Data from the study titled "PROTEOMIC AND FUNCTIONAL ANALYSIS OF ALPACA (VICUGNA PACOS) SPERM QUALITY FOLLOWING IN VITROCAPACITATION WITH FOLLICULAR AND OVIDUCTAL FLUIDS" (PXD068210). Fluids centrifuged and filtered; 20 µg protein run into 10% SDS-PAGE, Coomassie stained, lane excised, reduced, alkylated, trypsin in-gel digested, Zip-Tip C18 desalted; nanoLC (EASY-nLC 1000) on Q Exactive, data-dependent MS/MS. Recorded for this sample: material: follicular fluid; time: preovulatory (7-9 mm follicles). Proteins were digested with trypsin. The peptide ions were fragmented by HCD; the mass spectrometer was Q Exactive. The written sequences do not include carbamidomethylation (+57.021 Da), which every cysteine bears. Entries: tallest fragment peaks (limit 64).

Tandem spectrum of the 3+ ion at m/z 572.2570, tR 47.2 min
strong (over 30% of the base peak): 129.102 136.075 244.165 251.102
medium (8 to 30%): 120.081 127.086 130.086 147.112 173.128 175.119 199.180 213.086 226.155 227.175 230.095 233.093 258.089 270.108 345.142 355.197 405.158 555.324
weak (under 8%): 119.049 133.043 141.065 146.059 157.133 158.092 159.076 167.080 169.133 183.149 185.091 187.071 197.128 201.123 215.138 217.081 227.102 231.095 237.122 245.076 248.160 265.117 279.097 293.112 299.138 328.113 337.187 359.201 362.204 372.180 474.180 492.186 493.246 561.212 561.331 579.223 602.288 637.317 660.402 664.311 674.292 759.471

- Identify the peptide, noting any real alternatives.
  PCFSSLAADETYEPK
Estimated probability: 0.99
Other candidates: none in contention

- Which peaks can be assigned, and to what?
  m/z 120.081: immonium F
m/z 129.102: y1-H2O
m/z 130.086: y1-NH3
m/z 133.043: immonium C(cam)
m/z 136.075: immonium Y
m/z 147.112: y1
m/z 159.076: internal AD-CO
m/z 173.128: internal SL-CO
m/z 187.071: internal AD
m/z 201.123: internal SL
m/z 213.086: internal ET-H2O
m/z 217.081: internal DE-CO
m/z 226.155: y2-H2O
m/z 227.102: internal EP
m/z 230.095: a2
m/z 231.095: internal ET
m/z 237.122: internal TY-CO
m/z 244.165: y2
m/z 245.076: internal DE
m/z 258.089: b2
m/z 265.117: internal TY
m/z 293.112: internal YE
m/z 355.197: y3-H2O
m/z 405.158: b3
m/z 474.180: b4-H2O
m/z 492.186: b4
m/z 561.212: b5-H2O
m/z 579.223: b5
m/z 637.317: y5
m/z 674.292: b6-H2O

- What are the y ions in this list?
  y1, y2 and y5.